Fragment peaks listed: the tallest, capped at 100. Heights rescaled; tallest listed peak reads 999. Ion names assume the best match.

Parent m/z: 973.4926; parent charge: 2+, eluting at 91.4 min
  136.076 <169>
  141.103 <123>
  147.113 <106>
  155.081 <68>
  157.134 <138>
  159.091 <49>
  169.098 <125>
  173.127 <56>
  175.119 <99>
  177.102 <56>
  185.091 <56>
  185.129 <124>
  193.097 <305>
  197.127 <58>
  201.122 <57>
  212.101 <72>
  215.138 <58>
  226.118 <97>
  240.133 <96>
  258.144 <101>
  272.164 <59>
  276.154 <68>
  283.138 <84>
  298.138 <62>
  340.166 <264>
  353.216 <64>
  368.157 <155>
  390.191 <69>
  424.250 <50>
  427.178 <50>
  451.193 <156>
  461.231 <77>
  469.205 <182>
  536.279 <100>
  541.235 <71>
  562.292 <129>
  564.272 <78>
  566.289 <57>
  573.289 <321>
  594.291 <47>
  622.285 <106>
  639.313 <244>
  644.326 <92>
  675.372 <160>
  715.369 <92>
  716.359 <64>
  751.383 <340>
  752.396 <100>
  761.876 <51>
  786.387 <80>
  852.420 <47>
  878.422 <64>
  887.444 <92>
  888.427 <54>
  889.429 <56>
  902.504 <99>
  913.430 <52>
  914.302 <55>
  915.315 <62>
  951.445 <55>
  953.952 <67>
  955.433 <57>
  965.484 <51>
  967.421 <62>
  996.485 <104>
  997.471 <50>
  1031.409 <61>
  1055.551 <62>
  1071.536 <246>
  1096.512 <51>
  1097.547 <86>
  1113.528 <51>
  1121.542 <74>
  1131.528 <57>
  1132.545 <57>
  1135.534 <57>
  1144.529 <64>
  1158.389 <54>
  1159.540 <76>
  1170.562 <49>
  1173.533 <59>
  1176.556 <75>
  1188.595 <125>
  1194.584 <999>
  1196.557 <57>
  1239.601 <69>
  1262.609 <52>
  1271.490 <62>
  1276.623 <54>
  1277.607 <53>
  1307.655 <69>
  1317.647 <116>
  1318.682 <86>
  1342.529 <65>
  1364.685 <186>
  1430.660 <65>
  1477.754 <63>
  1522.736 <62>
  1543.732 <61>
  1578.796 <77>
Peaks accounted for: 147.113 y1 | 541.235 y4 | 751.383 y6 | 852.420 y7 | 996.485 y9 | 1097.547 y10 | 1194.584 y11 | 1307.655 y12 | 1364.685 y13 | 1477.754 y14 | 1578.796 y15 | 368.157 b2 | 469.205 b3 | 639.313 b5 | 752.396 b6 | 461.231 y8-H2O++ | 1176.556 y11-H2O | 451.193 b3-H2O | 564.272 b4-H2O | 193.097 a1 | 340.166 a2 | 136.076 Y immonium
Possible peptides:
1) [+57.0215]-YFTLGLPTGSTPLGC[+71.0371]YK	fair

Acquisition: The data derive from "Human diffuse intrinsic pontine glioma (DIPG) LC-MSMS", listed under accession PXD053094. Source species: Homo sapiens. Sample conditions: material: anti-Flag immunoprecipitate from whole-cell lysate; extract: Flag affinity pull-down, SDS-PAGE gel bands. Proteolytic enzyme: trypsin. MS/MS on Q Exactive HF, fragmentation by HCD.